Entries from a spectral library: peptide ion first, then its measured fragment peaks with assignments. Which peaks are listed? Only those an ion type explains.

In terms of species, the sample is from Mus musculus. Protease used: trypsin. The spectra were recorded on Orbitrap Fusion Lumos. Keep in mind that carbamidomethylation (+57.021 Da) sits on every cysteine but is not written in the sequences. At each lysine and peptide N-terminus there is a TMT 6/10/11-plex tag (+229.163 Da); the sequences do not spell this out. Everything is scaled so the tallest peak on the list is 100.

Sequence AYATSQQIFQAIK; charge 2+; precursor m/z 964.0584
peak 120.081 7 <immonium F>
peak 136.076 5 <immonium Y>
peak 172.108 2 <QA-28 internal>
peak 173.092 2 <AT internal>
peak 198.088 2 <SQ-18 internal>
peak 200.103 3 <QA internal>
peak 214.155 2 <QI-28 internal>
peak 216.098 7 <SQ internal>
peak 230.171 100 <intact tag>
peak 235.108 2 <YA internal>
peak 242.151 3 <QI internal>
peak 257.125 6 <QQ internal>
peak 273.213 30 <a1>
peak 276.135 9 <FQ internal>
peak 301.208 58 <b1>
peak 317.146 2 <TSQ internal>
peak 326.147 3 <SQQ-18 internal>
peak 344.157 6 <SQQ internal>
peak 347.172 8 <FQA internal>
peak 370.209 3 <QQI internal>
peak 376.276 58 <y1>
peak 388.184 2 <ATSQ internal>
peak 389.219 5 <QIF internal>
peak 436.276 19 <a2>
peak 445.204 4 <TSQQ internal>
peak 457.242 3 <SQQI internal>
peak 464.271 54 <b2>
peak 489.361 24 <y2>
peak 507.314 13 <a3>
peak 535.309 41 <b3>
peak 560.398 23 <y3>
peak 608.362 6 <a4>
peak 618.346 5 <b4-18>
peak 636.357 26 <b4>
peak 671.430 6 <y4-17>
peak 688.457 11 <y4>
peak 695.393 6 <a5>
peak 705.378 12 <b5-18>
peak 723.388 19 <b5>
peak 805.441 2 <y12-17^2+>
peak 823.453 10 <a6>
peak 833.436 10 <b6-18>
peak 835.525 18 <y5>
peak 851.447 27 <b6>
peak 948.608 8 <y6>
peak 951.510 12 <a7>
peak 961.495 2 <b7-18>
peak 979.505 47 <b7>
peak 1059.638 3 <y7-17>
peak 1064.597 3 <a8>
peak 1075.563 3 <b8-17>
peak 1076.668 3 <y7>
peak 1092.589 15 <b8>
peak 1211.664 3 <a9>
peak 1239.658 7 <b9>
peak 1291.757 3 <y9>
peak 1367.713 4 <b10>
peak 1392.809 2 <y10>
peak 1438.753 4 <b11>
P(correct): 99%